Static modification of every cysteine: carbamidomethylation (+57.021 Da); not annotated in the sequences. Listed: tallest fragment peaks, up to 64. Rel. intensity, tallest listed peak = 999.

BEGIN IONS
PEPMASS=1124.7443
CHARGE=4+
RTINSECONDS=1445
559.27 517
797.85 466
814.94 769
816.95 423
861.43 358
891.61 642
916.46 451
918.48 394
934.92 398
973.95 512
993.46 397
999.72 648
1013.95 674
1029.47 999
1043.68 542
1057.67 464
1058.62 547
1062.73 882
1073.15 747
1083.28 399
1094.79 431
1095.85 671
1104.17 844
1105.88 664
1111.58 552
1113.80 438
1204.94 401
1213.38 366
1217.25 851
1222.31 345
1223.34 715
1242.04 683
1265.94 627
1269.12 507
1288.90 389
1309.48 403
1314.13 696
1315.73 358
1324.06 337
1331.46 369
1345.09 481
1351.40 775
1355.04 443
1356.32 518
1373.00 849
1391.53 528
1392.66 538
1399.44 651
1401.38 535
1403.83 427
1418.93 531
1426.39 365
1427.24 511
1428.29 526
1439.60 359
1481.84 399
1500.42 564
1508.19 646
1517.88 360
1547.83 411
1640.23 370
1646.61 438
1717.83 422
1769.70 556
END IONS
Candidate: ATKDESDNDQNNANQANNQAQNNQNQQQANQNQQQQQQR, probability 0.90
Monoisotopic mass: 4494.9462 Da; Share of listed intensity explained: 6%; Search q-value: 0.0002; Protein match: Elastin-binding protein EbpS (ebpS, A6QH29); Residues: 394-432; Protein's organism: Staphylococcus aureus
Marked peaks:
559.27,y4
1057.67,y8
1640.23,y28²⁺
1426.39,y24²⁺
861.43,b8

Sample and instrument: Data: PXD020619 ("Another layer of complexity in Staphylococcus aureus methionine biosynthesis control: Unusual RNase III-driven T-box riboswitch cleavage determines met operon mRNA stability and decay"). Sample species: Staphylococcus aureus subsp. aureus str. Newman. Digestion was done with trypsin. Precursors were fragmented using CID. MS2 resolution: low (0.5 m/z tolerance).